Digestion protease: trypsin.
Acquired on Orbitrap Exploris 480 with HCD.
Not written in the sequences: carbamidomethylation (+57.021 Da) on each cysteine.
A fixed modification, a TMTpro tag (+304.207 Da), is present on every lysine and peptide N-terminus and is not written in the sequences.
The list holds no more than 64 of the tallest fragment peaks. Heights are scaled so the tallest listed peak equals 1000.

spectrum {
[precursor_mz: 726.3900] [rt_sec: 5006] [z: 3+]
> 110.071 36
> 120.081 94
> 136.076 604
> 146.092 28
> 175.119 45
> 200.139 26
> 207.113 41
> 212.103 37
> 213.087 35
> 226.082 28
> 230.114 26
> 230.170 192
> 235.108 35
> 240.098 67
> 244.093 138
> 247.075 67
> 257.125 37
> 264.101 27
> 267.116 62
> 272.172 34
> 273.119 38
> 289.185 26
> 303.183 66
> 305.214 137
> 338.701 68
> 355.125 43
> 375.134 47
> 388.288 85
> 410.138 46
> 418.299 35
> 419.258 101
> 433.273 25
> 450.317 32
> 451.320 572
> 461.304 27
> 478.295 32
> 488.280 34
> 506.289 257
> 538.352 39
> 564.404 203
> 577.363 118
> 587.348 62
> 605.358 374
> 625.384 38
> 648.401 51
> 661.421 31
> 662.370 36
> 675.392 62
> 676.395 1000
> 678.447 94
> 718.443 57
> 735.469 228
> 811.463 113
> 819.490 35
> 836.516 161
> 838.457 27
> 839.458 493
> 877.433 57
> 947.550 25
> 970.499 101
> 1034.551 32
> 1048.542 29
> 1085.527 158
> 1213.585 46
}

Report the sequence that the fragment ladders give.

A precursor at m/z 726.3900 with charge 3+ means a neutral mass of 2176.148 Da.

We read the y series from the C-terminus, starting from water plus a proton (19.018):
y1 451.320: +432.302 = K(+304.21)
y2 564.404: +113.084 = L/I
y3 678.447: +114.043 = N
y4 735.469: +57.022 = G
y5 836.516: +101.047 = T
Spacing between the final y ion and MH+: 1340.64 = an unresolved gap

Start at 1.007 (a proton) and follow the b series from the N-terminus:
b1 419.258: +418.251 = N with the terminal +304.21
b2 506.289: +87.031 = S
b3 605.358: +99.069 = V
b4 676.395: +71.037 = A
b5 839.458: +163.063 = Y
b6 970.499: +131.041 = M
b7 1085.527: +115.028 = D
b8 1213.585: +128.058 = Q

Between the cleavages of b 1213.585 and y 836.516, by the precursor mass: 128.06 = Q

Matched peptide: NSVAYMDQQTGNLK. Calculated mass: 2176.144 Da. The mass differences alone cannot distinguish L from I.

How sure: almost certain, 99%
Marked peaks: b4 = 676.40 | Y immonium = 136.08 | y1 = 451.32 | b5 = 839.46 | b3 = 605.36 | b2 = 506.29 | y4 = 735.47 | y2 = 564.40 | y5 = 836.52 | b7 = 1085.53 | int. DQ = 244.09 | cleaved tag = 305.21 | a3 = 577.36 | a5 = 811.46 | b6 = 970.50 | b1 = 419.26 | y3 = 678.45 | int. MD = 247.08 | b3-H2O = 587.35 | y4-NH3 = 718.44 | a4 = 648.40 | int. MDQ = 375.13 | int. YMD = 410.14 | b8 = 1213.59 | int. AY-CO = 207.11 | int. TGN = 273.12 | int. QQ = 257.13 | int. QT-H2O = 212.10 | int. AY = 235.11 | y5-NH3 = 819.49 | b2-H2O = 488.28 | a2 = 478.30 | y3-NH3 = 661.42 | int. QT = 230.11 | y6-NH3 = 947.55